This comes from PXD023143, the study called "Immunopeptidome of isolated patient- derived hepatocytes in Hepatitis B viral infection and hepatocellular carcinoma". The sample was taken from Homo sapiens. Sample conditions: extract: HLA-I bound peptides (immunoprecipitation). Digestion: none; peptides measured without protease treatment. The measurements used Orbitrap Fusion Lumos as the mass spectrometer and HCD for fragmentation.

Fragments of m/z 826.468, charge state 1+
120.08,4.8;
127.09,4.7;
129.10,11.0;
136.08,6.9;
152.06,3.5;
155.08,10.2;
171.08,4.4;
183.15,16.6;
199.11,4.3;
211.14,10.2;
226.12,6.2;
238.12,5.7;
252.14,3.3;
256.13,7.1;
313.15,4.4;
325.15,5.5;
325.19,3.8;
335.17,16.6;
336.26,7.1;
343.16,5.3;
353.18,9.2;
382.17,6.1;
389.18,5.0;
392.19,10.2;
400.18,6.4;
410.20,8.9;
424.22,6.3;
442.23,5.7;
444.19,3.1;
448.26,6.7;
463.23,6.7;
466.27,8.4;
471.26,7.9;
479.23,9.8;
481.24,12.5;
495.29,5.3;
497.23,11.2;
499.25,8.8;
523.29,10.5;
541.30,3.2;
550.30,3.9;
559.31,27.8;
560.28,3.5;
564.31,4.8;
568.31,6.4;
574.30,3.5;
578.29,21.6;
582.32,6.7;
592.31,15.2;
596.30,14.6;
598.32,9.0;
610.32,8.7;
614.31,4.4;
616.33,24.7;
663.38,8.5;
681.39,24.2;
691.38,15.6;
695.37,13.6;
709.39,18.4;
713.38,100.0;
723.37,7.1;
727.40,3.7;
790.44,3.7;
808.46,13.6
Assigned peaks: {"559.31": "y6", "616.33": "y7 +G", "713.38": "y8 +P", "211.14": "b2 +LP", "466.27": "b5 +GPT", "523.29": "b6 +G", "610.32": "b7 +S", "709.39": "b8 +V", "541.30": "y6-H2O", "598.32": "y7-H2O", "695.37": "y8-H2O", "448.26": "b5-H2O", "592.31": "b7-H2O", "691.38": "b8-H2O", "183.15": "a2", "495.29": "a6", "582.32": "a7", "681.39": "a8", "808.46": "prec-H2O", "127.09": "internal PG-CO", "155.08": "internal PG", "199.11": "internal PT", "238.12": "internal GPT-H2O", "252.14": "internal PGP", "256.13": "internal GPT", "313.15": "internal GPTG", "343.16": "internal PTGS", "353.18": "internal PGPT", "410.20": "internal PGPTG", "442.23": "internal PTGSV", "497.23": "internal PGPTGS"}
Putative peptide: LPGPTGSVV (99%)
Molecular formula: C37H63N9O12 | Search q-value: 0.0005 | Protein: Mitochondrial antiviral-signaling protein (MAVS, Q7Z434) | Position in protein: 240-248 | Organism: Homo sapiens | Precursor neutral mass: 825.461 Da